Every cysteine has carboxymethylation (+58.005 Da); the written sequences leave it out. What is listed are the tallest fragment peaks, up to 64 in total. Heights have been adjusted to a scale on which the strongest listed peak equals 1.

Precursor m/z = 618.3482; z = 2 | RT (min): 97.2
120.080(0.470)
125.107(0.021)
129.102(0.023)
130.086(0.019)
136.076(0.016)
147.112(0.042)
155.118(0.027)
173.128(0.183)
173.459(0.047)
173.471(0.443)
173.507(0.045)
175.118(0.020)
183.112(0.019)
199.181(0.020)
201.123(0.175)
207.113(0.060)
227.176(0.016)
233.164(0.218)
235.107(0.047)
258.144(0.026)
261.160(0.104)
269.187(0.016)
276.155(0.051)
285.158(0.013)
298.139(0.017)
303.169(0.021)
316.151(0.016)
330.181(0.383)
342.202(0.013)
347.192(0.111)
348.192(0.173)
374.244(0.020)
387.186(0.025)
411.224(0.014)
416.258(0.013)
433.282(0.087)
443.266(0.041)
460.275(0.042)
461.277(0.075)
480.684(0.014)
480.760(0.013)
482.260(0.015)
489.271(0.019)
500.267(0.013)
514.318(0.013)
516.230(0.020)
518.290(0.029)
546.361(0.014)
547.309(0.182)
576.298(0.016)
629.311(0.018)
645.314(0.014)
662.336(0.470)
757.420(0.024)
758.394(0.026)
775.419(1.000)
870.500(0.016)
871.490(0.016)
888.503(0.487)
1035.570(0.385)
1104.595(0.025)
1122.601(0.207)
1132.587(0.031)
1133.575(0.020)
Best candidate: LSFLLN[Deamidated]SIAEK, 99%
Elemental formula: C57H94N12O18
Monoisotopic mass: 1234.6809 Da
Precursor error: +0.8 ppm
Explained intensity: 85%
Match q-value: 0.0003
Protein match: BPI fold containing family B member 1 (BPIFB1, A0A4X1T1S8)
Taxon: Sus scrofa
Observed mass: 1234.682 Da
Peak identities:
  120.080 imm. F
  129.102 y_1-18
  130.086 y_1-17
  147.112 y_1
  173.128 a_2
  183.112 b_2-18
  199.181 int LL-28
  201.123 b_2
  207.113 int SF-28
  227.176 int LL
  233.164 int FL-28
  235.107 int SF
  258.144 y_2-18
  261.160 int FL
  276.155 y_2
  298.139 int LN[Deamidated]S-18
  316.151 int LN[Deamidated]S
  330.181 b_3-18
  342.202 int LLN[Deamidated]
  347.192 y_3
  348.192 b_3
  374.244 int FLL
  387.186 int N[Deamidated]SIA
  433.282 a_4
  443.266 b_4-18
  460.275 y_4
  461.277 b_4
  489.271 int FLLN[Deamidated]
  518.290 y_9^2
  547.309 y_5
  645.314 y_6-17
  662.336 y_6
  775.419 y_7
  870.500 y_8-18
  871.490 b_8-18
  888.503 y_8
  1035.570 y_9
  1104.595 y_10-18
  1122.601 y_10

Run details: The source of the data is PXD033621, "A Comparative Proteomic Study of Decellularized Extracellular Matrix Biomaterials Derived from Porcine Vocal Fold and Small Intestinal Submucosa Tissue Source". In terms of species, the sample is from Sus scrofa. Recorded for this sample: material: vocal fold; treatment: decellularized. Protease used: trypsin. The measurements were made on Orbitrap Fusion.